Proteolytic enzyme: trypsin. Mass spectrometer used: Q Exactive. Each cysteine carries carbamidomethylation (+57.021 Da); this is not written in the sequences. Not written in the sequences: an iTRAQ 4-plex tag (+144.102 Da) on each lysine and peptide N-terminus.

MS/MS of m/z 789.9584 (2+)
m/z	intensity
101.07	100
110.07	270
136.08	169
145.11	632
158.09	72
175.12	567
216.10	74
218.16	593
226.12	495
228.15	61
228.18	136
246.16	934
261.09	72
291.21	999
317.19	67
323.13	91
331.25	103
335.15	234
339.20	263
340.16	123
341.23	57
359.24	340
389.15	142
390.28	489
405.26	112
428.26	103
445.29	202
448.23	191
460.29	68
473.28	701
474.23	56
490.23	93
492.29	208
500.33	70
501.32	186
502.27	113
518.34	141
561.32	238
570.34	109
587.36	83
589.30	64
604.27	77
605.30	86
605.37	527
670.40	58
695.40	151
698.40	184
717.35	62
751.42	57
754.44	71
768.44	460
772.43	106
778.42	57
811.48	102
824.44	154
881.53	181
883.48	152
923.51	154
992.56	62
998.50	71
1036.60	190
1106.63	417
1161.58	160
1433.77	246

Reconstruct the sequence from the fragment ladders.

Taking the precursor at m/z 789.9584 with its charge of 2+, we get a neutral mass of 1577.902 Da.

For the y series, read from the C-terminus and start from water plus a proton (19.018):
y1 291.21: +272.19 = K(+144.10)
y2 390.28: +99.07 = V
y3 518.34: +128.06 = Q
y4 605.37: +87.03 = S
y5 768.44: +163.07 = Y
y6 881.53: +113.09 = L/I
y8 1106.63: +225.10 = a gap that may be P + Q (this step gives no order)
End of the y ladder to MH+: 472.28 = a gap that this step does not resolve

The b ions, taken from the N-terminus, build up from a proton (1.007):
b1 246.16: +245.15 = T with the terminal +144.10
b2 359.24: +113.08 = L/I
b3 473.28: +114.04 = N
b4 570.34: +97.06 = P
b5 698.40: +128.06 = Q
b6 811.48: +113.08 = L/I

Match = TINPQIYSQVK, mass (calc.) = 1577.902 Da. The steps do not tell L from I, so the letters chosen there are not shown by the ladders.

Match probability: 99%
Identified fragments:
| m/z | ion |
|---|---|
| 291.21 | y1 |
| 246.16 | b1 |
| 473.28 | b3 |
| 145.11 | whole tag |
| 218.16 | a1 |
| 605.37 | y4 |
| 226.12 | internal-PQ |
| 390.28 | y2 |
| 768.44 | y5 |
| 1106.63 | y8 |
| 359.24 | b2 |
| 339.20 | internal-PQI |
| 445.29 | a3 |
| 501.32 | y3-NH3 |
| 698.40 | b5 |
| 881.53 | y6 |
| 136.08 | imm Y |
| 518.34 | y3 |
| 340.16 | internal-NPQ |
| 502.27 | internal-PQIY |
| 570.34 | b4 |
| 331.25 | a2 |
| 811.48 | b6 |
| 101.07 | imm Q |
| 587.36 | y4-H2O |
| 216.10 | internal-SQ |
| 500.33 | y3-H2O |
| 589.30 | internal-PQIYS |
| 717.35 | internal-PQIYSQ |
| 992.56 | y7-NH3 |
| 670.40 | a5 |
| 751.42 | y5-NH3 |
| 341.23 | b2-H2O |